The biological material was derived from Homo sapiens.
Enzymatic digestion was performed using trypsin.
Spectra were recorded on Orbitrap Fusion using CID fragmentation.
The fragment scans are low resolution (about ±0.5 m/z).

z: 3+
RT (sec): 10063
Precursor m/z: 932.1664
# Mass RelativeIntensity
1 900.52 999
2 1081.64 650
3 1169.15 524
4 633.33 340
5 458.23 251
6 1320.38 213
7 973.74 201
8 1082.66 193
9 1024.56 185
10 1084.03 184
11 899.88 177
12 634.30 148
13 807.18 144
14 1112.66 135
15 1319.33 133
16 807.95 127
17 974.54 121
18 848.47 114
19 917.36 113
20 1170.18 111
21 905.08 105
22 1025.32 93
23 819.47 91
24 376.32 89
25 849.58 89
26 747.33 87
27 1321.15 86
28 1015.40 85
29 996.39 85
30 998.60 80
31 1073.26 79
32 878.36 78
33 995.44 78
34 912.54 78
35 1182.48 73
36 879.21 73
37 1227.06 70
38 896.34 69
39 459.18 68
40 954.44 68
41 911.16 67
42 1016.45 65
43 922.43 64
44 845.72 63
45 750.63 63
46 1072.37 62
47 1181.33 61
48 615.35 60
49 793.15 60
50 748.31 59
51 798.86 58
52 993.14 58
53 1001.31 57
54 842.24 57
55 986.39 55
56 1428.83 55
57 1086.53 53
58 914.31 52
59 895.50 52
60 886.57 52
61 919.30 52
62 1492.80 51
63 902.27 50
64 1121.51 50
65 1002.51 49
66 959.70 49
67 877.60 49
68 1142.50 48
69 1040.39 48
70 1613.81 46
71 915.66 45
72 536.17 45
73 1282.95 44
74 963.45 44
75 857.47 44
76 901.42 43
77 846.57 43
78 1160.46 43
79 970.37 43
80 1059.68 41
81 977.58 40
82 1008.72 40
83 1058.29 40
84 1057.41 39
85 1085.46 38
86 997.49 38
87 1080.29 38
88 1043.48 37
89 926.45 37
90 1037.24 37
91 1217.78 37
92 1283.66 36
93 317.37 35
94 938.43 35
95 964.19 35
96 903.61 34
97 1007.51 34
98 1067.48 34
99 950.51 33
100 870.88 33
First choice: (tmt)-LDLPN(deam)RPETSFLWFTNPC(cam)K(tmt)
Probability correct: 90%
Lower-ranked matches: none
Elemental formula: C123[13C]8H198N28[15N]2O35S; Theoretical neutral mass: 2793.4566 Da; Explained intensity: 41%; Bond coverage: 9 of 18; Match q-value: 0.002; Protein match: Myoferlin (MYOF, Q9NZM1); Protein positions: 1996-2014; Protein's organism: Homo sapiens; Neutral mass: 2793.477 Da
Explained peaks: [(376.32, "y1"), (458.23, "b2"), (459.18, "b2 isotope"), (536.17, "y2"), (615.35, "y3-H2O"), (633.33, "y3"), (634.30, "y3 isotope"), (747.33, "y4"), (848.47, "y5"), (900.52, "b13++"), (977.58, "y6-H2O"), (995.44, "y6"), (1024.56, "b15++"), (1081.64, "b16++"), (1112.66, "y16++"), (1169.15, "y17++"), (1613.81, "b12")]